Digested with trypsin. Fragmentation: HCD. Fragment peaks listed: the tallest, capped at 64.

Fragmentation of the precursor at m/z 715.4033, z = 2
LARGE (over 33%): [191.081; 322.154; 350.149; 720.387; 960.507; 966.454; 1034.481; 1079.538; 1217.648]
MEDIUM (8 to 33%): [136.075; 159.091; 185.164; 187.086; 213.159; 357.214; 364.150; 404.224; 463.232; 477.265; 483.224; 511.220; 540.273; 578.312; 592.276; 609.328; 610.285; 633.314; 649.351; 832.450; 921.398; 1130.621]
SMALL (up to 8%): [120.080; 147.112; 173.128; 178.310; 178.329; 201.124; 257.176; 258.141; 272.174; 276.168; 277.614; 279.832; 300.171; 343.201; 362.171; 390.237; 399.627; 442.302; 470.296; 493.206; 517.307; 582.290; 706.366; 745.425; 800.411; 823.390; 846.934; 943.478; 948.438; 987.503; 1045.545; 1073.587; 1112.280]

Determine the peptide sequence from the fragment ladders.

Neutral mass 1428.792 Da (precursor m/z 715.4033, 2+).

Start at 19.018 (water plus a proton) and follow the y series from the C-terminus:
y2 276.168: +257.150 = tentatively E + K, or R + T, order unknown
y3 404.224: +128.056 = Q
y4 517.307: +113.083 = L/I
y6 745.425: +228.118 = tentatively D + L/I, or E + V, order unknown
y7 832.450: +87.025 = S
y8 960.507: +128.057 = Q
y9 1073.587: +113.080 = L/I
y10 1130.621: +57.034 = G
y11 1217.648: +87.027 = S
MH+ exceeds the last y ion by 212.15, corresponding to tentatively L/I + V, order unknown

The b ladder begins at 1.007 (a proton) and is read from the N-terminus:
b2 213.159: +212.152 = tentatively L/I + V, order unknown
b4 357.214: +144.055 = tentatively G + S, order unknown
b5 470.296: +113.082 = L/I
b? 800.411: +330.115 = residues not identified by this step

Between the cleavages of b 800.411 and y 745.425, by the precursor mass: 115.03 = D
Between the cleavages of b 800.411 and y 517.307, by the precursor mass: 113.09 = L/I

Partial sequence: <212.152>SGLQSDLLQ<257.150>. L = Leu or Ile.

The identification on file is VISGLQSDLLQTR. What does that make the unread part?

212.152 Da is VI, whose residues add up to 212.152.
257.150 Da is TR, whose residues add up to 257.149.
Its calculated mass is 1428.794 Da, and the precursor gives 1428.792.

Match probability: 0.99
Interpreted peaks: y11 = 1217.648, y8 = 960.507, y7 = 832.450, a2 = 185.164, b2 = 213.159, y10 = 1130.621, y11(2+) = 609.328, y3 = 404.224, b4 = 357.214, y4 = 517.307, a5 = 442.302, y6 = 745.425, y8-NH3 = 943.478, y9 = 1073.587, y2 = 276.168, b8 = 800.411, b5 = 470.296